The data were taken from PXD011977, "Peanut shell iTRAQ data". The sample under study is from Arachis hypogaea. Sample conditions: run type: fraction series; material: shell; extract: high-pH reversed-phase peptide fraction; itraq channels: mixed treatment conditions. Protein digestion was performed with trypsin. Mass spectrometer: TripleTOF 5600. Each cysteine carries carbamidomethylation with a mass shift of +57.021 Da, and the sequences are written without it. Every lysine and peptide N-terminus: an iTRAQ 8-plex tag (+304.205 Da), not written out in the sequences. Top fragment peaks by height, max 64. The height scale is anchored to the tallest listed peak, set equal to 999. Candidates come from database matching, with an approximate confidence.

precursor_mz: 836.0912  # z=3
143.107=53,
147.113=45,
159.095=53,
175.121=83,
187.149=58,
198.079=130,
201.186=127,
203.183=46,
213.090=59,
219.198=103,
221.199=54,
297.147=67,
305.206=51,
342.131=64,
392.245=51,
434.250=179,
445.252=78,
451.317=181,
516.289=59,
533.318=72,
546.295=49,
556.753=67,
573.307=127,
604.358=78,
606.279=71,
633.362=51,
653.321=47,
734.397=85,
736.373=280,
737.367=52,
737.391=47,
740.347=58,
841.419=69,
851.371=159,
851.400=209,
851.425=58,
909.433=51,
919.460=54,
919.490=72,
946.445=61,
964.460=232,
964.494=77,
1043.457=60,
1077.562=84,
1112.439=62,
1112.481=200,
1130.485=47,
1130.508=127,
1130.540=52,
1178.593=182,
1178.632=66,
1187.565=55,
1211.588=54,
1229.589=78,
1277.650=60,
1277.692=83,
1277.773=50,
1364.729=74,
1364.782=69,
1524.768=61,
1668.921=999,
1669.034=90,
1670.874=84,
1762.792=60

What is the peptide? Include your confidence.
SSSSSTSDSVVTLLDYGAGNVR, secure, 99%

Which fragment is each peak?
| m/z | ion |
|---|---|
| 175.12 | y(1) |
| 392.25 | b(1) |
| 445.25 | y(4) |
| 516.29 | y(5) |
| 573.31 | y(6) |
| 736.37 | y(7) |
| 841.42 | b(6) |
| 851.40 | y(8) |
| 964.49 | y(9) |
| 1077.56 | y(10) |
| 1112.48 | b(9)-H2O |
| 1130.51 | b(9) |
| 1178.63 | y(11) |
| 1211.59 | b(10)-H2O |
| 1229.59 | b(10) |
| 1277.69 | y(12) |
| 1524.77 | b(13)-H2O |